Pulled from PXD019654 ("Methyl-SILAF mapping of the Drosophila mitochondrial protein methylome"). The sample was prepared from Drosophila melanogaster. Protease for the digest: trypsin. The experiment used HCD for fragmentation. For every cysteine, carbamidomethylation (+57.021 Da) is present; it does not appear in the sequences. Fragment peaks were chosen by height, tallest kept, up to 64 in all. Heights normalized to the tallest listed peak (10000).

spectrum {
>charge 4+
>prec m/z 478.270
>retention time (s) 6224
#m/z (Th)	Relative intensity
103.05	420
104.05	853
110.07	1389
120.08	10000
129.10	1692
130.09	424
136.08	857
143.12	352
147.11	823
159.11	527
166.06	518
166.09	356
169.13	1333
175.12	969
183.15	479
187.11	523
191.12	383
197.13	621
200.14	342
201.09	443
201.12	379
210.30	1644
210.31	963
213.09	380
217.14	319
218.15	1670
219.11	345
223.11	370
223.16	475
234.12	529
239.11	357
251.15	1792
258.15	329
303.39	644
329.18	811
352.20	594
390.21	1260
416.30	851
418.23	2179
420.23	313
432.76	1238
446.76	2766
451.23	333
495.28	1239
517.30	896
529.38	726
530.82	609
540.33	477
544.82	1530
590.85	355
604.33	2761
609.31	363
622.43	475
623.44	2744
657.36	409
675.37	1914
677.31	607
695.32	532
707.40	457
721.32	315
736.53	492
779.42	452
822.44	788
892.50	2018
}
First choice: KGGTQHLGLPVFASVAEAK
Probability correct: 99%
Alternative assignments: none close
Modified residues: none; Theoretical neutral mass: 1909.0421 Da; Matched intensity: 67%; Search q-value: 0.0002; Taxon: Drosophila melanogaster; Order taken from the database: K1-H6, L7-G8, A16-E17
Peak identities: 147.11 y1+, 218.15 y2+, 418.23 y4+, 517.30 y5+, 604.33 y6+, 675.37 y7+, 822.44 y8+, 609.31 b6+, 779.42 b8+, 390.21 b8++, 892.50 b9+, 446.76 b9++, 495.28 b10++, 544.82 b11++, 129.10 y1-H2O+, 130.09 y1-NH3+, 200.14 y2-H2O+, 201.12 y2-NH3+, 329.18 y3-H2O+, 657.36 y7-H2O+, 159.11 internal SV-CO, 169.13 internal PV-CO, 187.11 internal SV, 191.12 internal FA-CO, 197.13 internal PV, 201.09 internal AE, 219.11 internal FA, 223.16 internal HL-CO, 251.15 internal HL, 258.15 internal ASV, 110.07 imm H, 120.08 imm F